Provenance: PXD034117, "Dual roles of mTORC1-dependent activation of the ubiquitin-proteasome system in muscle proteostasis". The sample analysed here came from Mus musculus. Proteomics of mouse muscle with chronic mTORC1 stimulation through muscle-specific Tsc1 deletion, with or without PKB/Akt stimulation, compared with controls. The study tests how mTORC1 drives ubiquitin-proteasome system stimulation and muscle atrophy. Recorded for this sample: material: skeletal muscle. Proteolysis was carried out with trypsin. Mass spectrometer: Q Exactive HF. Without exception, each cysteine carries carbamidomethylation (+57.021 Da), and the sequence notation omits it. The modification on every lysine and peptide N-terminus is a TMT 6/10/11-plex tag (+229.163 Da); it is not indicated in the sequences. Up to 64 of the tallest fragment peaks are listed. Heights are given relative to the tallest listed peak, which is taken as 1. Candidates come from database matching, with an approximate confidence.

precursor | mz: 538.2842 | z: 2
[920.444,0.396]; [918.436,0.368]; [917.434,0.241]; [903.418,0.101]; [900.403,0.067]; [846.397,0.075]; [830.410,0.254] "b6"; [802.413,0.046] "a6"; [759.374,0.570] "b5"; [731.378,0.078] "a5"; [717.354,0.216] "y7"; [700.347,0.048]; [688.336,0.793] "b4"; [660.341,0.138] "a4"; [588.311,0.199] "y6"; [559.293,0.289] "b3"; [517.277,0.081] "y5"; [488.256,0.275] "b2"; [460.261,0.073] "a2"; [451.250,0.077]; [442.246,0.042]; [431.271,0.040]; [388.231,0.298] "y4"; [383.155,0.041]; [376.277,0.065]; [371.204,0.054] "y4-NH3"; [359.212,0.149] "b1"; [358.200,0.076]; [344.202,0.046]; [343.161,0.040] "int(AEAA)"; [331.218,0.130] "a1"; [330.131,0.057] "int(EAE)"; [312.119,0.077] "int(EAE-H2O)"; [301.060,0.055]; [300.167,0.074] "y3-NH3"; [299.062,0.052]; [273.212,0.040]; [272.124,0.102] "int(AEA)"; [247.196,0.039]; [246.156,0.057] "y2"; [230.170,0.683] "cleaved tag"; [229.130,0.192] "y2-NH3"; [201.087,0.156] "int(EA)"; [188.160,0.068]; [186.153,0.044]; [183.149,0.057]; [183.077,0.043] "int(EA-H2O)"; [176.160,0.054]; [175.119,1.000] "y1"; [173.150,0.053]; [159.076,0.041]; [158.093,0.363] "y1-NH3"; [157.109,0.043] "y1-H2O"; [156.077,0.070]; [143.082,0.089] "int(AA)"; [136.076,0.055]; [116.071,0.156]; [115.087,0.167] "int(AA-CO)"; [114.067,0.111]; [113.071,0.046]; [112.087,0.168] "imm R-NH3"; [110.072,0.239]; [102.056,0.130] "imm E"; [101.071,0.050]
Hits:
1. EEAEAAAR, very high, 99%
Chemical formula: C41[13C]4H75N12[15N]O17; Calculated mass: 1074.5508 Da; Precursor mass error: +2.8 ppm; Bonds covered: 7 of 7; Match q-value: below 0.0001; Measured neutral mass: 1074.554 Da; Order not shown by the fragments: none